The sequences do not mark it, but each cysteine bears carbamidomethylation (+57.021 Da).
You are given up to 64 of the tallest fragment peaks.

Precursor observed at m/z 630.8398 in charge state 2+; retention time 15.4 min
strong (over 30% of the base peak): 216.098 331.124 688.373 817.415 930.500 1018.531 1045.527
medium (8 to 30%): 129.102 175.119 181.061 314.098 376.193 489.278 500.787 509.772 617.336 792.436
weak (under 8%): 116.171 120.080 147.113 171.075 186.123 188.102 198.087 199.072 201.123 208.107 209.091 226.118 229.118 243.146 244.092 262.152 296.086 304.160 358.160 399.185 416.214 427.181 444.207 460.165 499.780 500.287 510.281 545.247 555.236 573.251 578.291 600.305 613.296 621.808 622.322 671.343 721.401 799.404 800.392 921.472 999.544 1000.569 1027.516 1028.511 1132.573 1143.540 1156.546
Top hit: KNPEAGAAFLSR, 90%
PTMs: none
Calculated mass: 1259.6622 Da
Mass error: +2.2 ppm
Share of listed intensity explained: 14%
Cleavages seen: 7 of 11
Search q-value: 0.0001
Observed mass: 1259.665 Da
Order taken from the database: G6-L10
Ion assignments:
120.080,imm(F)
175.119,y1+
226.118,b2-NH3+
243.146,b2+
262.152,y2+
509.772,y10++
622.322,p-NH3++
721.401,y7+
792.436,y8+
921.472,y9+
1018.531,y10+
1132.573,y11+
Another precursor seems to contribute: SQDLEAQLNSR/2 at m/z 630.81, with b2+ 216.098, b3+ 331.124, y3+ 376.193, b4+ 444.207, y4+ 489.278, b5+ 573.251, y5+ 617.336, y6+ 688.373, y7+ 817.415, y8+ 930.500, y9+ 1045.527

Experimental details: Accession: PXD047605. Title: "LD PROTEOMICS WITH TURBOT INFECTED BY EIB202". The sample comes from Scophthalmus maximus. The sample: material: liver lipid droplets; time: 48 hours post-injection; treatment: PBS injection (control). Proteins were cut into peptides with trypsin. Which instrument and fragmentation? Q Exactive HF and HCD.